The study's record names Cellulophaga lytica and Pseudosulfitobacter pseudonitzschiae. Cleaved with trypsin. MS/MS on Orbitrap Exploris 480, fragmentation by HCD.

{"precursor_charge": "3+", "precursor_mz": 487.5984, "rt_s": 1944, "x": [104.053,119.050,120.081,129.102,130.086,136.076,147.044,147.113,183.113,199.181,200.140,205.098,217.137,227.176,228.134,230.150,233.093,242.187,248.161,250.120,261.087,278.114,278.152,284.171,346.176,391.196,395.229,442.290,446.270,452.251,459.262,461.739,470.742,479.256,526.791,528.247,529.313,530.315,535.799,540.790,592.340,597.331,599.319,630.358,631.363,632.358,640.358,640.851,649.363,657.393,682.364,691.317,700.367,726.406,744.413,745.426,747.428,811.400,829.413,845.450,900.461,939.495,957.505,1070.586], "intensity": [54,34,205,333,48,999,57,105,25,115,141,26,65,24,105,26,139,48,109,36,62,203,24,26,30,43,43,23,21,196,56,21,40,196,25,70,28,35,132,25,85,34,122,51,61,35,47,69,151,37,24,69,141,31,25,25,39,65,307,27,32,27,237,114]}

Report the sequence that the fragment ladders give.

For precursor m/z 487.5984 and charge 3+: neutral mass 1459.773 Da.

Stepping through the y ions from the C-terminus, beginning from water plus a proton (19.018):
y1 147.113: +128.095 = K
y2 248.161: +101.048 = T
y3 395.229: +147.068 = F
y4 452.251: +57.022 = G
y5 599.319: +147.068 = F
y6 700.367: +101.048 = T
y7 829.413: +129.046 = E
y8 957.505: +128.092 = K
y9 1070.586: +113.081 = L/I
Between the last y ion and the whole peptide (MH+): 390.19 = an open gap

Reading the b ions from the N-terminus, with a proton (1.007) as the start:
b2 278.114: +277.107 = a mass that would fit N + Y
b3 391.196: +113.082 = L/I

These steps get as far as <277.107>LLKETFGFTK, leaving the gaps open. Each L may be isoleucine.

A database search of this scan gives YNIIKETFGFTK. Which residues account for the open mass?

YN accounts for the 277.107 gap (calc. 277.106).
Peptide mass: 1459.771 Da (calculated).

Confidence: very strong, 99%
Fragment annotation:
120.081 → immonium F
129.102 → y1-H2O
130.086 → y1-NH3
136.076 → immonium Y
147.113 → y1
199.181 → int. II-CO
200.140 → int. NI-CO
205.098 → int. FG
227.176 → int. II
228.134 → int. NI
230.150 → y2-H2O
242.187 → int. IK
248.161 → y2
250.120 → a2
261.087 → b2-NH3
278.114 → b2
391.196 → b3
395.229 → y3
452.251 → y4
470.742 → y8-NH3^2+
479.256 → y8^2+
526.791 → y9-H2O^2+
535.799 → y9^2+
592.340 → y10^2+
599.319 → y5
640.358 → y11-H2O^2+
640.851 → y11-NH3^2+
649.363 → y11^2+
700.367 → y6
811.400 → y7-H2O
829.413 → y7
939.495 → y8-H2O
957.505 → y8
1070.586 → y9